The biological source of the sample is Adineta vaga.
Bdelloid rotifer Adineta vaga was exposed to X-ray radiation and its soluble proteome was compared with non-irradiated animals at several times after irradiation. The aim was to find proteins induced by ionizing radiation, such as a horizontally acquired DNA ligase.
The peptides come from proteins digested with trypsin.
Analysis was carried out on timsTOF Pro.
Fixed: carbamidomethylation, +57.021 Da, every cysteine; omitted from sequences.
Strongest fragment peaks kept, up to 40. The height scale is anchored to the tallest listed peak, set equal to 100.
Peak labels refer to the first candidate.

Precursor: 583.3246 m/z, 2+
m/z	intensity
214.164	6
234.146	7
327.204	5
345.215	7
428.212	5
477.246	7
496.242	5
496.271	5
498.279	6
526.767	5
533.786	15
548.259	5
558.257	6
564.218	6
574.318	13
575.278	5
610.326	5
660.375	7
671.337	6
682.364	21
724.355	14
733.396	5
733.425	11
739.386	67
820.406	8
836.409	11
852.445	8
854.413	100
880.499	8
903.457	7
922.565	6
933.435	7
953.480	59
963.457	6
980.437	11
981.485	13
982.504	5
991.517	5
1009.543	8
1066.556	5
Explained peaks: {"y4": 498.279, "y6 +PS": 682.364, "y7 +G": 739.386, "y8 +D": 854.413, "y9 +V": 953.480, "y9^2+": 477.246, "y10 +L": 1066.556, "y10^2+": 533.786, "b10": 991.517, "b10^2+": 496.271, "y8-H2O": 836.409, "parent-H2O^2+": 574.318}
Peptide matches:
  VLVDGPSSHVR (confidence 0.99)
Modifications: none | Chemical formula: C50H84N16O16 | Calculated mass: 1164.6251 Da | Precursor error: +8.2 ppm | Explained intensity: 62% | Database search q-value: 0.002 | Measured neutral mass: 1164.635 Da | Order taken from the database: P6-S7, S8-V10
Probable co-eluting peptide: NAEKDIFDSK [z=2] - y2 234.146, y4 496.242, b5 558.257, b6 671.337, y6 724.355, y7 852.445, b8 933.435, y8 981.485